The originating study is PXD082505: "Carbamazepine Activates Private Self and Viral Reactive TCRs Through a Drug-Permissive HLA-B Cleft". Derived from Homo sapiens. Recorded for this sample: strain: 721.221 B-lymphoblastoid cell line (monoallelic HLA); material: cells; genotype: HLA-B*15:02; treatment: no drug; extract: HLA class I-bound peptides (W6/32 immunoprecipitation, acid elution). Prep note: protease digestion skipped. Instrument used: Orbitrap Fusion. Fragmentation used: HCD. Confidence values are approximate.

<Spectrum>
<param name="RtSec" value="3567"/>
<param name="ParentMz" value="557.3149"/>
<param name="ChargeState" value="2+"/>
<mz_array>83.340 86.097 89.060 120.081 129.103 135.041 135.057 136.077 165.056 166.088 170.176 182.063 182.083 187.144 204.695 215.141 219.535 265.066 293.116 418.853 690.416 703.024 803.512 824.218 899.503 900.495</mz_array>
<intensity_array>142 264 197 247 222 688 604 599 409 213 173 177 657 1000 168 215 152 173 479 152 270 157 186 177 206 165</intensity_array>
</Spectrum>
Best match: TLYKAILEY
Est. probability: 98%
Runners-up: none close
Monoisotopic mass: 1112.6118 Da
Bonds covered: 4 of 8
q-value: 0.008
Protein: Gamma-tubulin complex component 5 (TUBGCP5, Q96RT8)
Position in protein: 439-447
Organism: Homo sapiens
Observed mass: 1112.615 Da
Ion assignments: 182.083 -> y1 +Y, 899.503 -> y7, 215.141 -> b2 +TL, 690.416 -> b6, 803.512 -> b7 +L, 293.116 -> y2-18, 187.144 -> a2, 86.097 -> imm. L/I, 136.077 -> imm. Y